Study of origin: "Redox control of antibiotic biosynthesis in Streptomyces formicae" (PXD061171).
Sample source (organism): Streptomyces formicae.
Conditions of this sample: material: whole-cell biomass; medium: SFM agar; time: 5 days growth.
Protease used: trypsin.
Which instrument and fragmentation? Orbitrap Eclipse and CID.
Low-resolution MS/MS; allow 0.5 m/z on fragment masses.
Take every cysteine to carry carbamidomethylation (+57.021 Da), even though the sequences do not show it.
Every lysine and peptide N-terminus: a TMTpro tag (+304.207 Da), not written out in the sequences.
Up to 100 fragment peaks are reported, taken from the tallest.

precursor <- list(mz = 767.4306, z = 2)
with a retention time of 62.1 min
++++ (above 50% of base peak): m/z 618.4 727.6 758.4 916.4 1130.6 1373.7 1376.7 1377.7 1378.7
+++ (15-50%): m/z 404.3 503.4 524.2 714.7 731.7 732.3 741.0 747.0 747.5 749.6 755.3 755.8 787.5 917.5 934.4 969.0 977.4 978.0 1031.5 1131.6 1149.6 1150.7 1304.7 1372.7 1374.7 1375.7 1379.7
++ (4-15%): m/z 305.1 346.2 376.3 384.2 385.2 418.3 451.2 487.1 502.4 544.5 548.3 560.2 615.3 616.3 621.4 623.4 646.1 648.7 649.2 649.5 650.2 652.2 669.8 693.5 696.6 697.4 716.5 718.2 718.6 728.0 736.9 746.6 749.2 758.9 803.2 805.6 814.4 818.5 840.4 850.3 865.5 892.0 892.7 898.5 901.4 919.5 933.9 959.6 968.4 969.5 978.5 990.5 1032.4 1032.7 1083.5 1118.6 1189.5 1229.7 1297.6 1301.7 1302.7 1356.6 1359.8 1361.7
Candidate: VVDEATAGAALGR
P(correct): 0.99
Other contenders: nothing close
Modifications: only the fixed ones | Chemical formula: C59[13C]7H113N17[15N]2O22 | Monoisotopic mass: 1532.8483 Da | Intensity explained: 33% | Order not fixed by the main ion series: none
Fragment ions: 376.3 is a1 | 404.3 is b1 | 487.1 is y5 | 503.4 is b2 | 615.3 is y7 | 618.4 is b3 | 716.5 is y8 | 747.5 is b4 | 758.4 is prec-H2O²⁺ | 787.5 is y9 | 818.5 is b5 | 898.5 is y10-H2O | 901.4 is b6-H2O | 916.4 is y10 | 917.5 is y10 13C | 919.5 is b6 | 990.5 is b7 | 1031.5 is y11 | 1032.4 is y11 13C | 1118.6 is b9 | 1130.6 is y12 | 1131.6 is y12 13C | 1189.5 is b10 | 1302.7 is b11 | 1359.8 is b12